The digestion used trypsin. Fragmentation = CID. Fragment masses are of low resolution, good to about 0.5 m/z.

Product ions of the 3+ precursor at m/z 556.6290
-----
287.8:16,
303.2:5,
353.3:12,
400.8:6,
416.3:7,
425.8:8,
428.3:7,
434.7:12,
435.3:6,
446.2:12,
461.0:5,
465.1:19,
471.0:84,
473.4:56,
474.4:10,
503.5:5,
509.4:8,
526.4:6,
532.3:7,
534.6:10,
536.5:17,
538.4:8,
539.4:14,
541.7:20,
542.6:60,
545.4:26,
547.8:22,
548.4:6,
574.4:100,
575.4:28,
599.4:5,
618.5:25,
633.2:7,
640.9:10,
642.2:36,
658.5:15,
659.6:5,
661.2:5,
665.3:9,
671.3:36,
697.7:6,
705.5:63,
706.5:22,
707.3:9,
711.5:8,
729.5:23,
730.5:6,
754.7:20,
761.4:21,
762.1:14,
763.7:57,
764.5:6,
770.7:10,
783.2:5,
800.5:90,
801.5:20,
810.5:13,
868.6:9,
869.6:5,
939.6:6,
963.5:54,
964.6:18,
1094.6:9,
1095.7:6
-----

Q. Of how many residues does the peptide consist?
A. 14 residues in total.

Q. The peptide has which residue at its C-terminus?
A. Lysine (K).

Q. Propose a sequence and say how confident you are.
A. [Carbamyl]-VDMRLAAYMTGIRK
ID confidence: 0.90

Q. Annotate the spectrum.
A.
y5 2+: 287.8
y2: 303.2
y6 2+: 353.3
b7 2+: 400.8
y3: 416.3
y7-H2O 2+: 425.8
y7 2+: 434.7
y4: 473.4
y4 isotope: 474.4
y13 3+: 509.4
b4: 545.4
b9 2+: 547.8
y5: 574.4
y5 isotope: 575.4
y11 2+: 640.9
b5: 658.5
b5 isotope: 659.6
y6: 705.5
y6 isotope: 706.5
b6-H2O: 711.5
b6: 729.5
b6 isotope: 730.5
y13-H2O 2+: 754.7
b13 2+: 761.4
y13 2+: 763.7
b7: 800.5
b7 isotope: 801.5
y7: 868.6
y7 isotope: 869.6
y8: 939.6
b8: 963.5
b8 isotope: 964.6
b9: 1094.6
b9 isotope: 1095.7